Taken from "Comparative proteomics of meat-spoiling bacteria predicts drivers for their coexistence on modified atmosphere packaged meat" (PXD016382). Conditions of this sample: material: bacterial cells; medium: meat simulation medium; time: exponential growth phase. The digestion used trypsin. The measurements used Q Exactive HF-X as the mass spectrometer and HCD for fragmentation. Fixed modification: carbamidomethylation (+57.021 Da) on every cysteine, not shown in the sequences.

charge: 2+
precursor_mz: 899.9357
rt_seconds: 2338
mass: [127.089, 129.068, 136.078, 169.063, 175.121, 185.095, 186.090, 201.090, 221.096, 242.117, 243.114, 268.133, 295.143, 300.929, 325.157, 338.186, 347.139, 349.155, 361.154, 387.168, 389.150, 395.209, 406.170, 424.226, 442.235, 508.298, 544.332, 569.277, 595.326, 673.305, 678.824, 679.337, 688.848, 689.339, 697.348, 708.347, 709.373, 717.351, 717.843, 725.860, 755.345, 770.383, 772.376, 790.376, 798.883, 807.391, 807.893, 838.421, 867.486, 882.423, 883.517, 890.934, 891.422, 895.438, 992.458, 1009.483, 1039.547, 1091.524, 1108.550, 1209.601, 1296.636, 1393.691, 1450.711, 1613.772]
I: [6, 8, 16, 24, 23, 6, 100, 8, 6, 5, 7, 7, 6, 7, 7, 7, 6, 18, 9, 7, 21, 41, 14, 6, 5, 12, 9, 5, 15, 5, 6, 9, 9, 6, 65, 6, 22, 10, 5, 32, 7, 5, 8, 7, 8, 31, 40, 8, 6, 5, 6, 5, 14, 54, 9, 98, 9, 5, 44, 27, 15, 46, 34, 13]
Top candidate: GQYGPSTVNGENSLGYR - 0.99
Mods: none
Elemental formula: C76H115N23O28
Matched intensity: 82%
Bonds covered: 15 of 16
Source protein: Glucose-6-phosphate 1-dehydrogenase (zwf, A0AAW9JP76)
Taxon: Carnobacterium maltaromaticum
Order not shown by the fragments: G1-Q2
Peak annotations: 136.078 is immonium Y, 169.063 is b2-NH3, 175.121 is y1, 185.095 is PS internal, 186.090 is b2, 221.096 is YG internal, 242.117 is GPS internal, 338.186 is y2, 349.155 is b3, 389.150 is b4-NH3, 395.209 is y3, 508.298 is y4, 595.326 is y5, 673.305 is b7-H2O, 697.348 is y13++, 709.373 is y6, 717.351 is y14-NH3++, 725.860 is y14++, 772.376 is b8-H2O, 790.376 is b8, 798.883 is y15-NH3++, 807.391 is y15++, 807.893 is y15++ iso1, 838.421 is y7, 890.934 is precursor-H2O++, 891.422 is precursor-NH3++, 895.438 is y8, 992.458 is y9-NH3, 1009.483 is y9, 1091.524 is y10-NH3, 1108.550 is y10, 1209.601 is y11, 1296.636 is y12, 1393.691 is y13, 1450.711 is y14, 1613.772 is y15